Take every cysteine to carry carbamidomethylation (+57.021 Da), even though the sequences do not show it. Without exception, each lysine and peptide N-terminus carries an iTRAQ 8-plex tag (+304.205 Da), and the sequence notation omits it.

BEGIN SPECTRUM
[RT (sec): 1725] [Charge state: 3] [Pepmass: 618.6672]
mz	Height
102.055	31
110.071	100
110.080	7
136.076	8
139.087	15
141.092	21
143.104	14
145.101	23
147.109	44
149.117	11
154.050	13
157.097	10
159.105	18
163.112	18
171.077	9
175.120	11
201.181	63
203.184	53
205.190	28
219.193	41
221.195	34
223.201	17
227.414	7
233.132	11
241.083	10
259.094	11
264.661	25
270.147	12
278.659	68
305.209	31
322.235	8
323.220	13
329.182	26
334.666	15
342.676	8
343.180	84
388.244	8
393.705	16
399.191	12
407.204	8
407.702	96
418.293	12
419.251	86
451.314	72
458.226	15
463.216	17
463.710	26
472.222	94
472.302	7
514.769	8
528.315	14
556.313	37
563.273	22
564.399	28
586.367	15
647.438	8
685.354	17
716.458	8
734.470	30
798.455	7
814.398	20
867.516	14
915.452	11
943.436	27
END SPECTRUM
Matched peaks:
mz,ion
451.314,y1 +K
564.399,y2 +L
798.455,y4 +SM[+15.9949]
419.251,b1 +N
556.313,b2 +H
278.659,b2²⁺
685.354,b3 +E
343.180,b3²⁺
814.398,b4 +E
407.702,b4²⁺
943.436,b5 +E
472.222,b5²⁺
647.438,y3-CH4SO
734.470,y4-CH4SO
270.147,b2-NH3²⁺
334.666,b3-NH3²⁺
399.191,b4-NH3²⁺
463.216,b5-H2O²⁺
463.710,b5-NH3²⁺
563.273,b7-H2O²⁺
528.315,a2
102.055,immonium E
110.071,immonium H
305.209,tag ion
Best match: NHEEEISM[+15.9949]LK
ID confidence: very strong
Elemental formula: C65[13C]14H132N20[15N]2O26S; Error: -0.9 ppm; Backbone bonds with an ion: 8 of 9; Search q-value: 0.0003; From protein: Keratin, type I cytoskeletal 19 (KRT19, A0A452FYB3); Taxon: Capra hircus

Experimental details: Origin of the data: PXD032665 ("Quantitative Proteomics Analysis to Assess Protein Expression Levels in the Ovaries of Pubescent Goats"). Sampled organism(s): Capra hircus. Sample details: strain: Anhui white goat; material: ovary; itraq mix: prepubertal and pubertal ovaries. Proteolytic enzyme: trypsin. For these measurements the instrument was Q Exactive HF.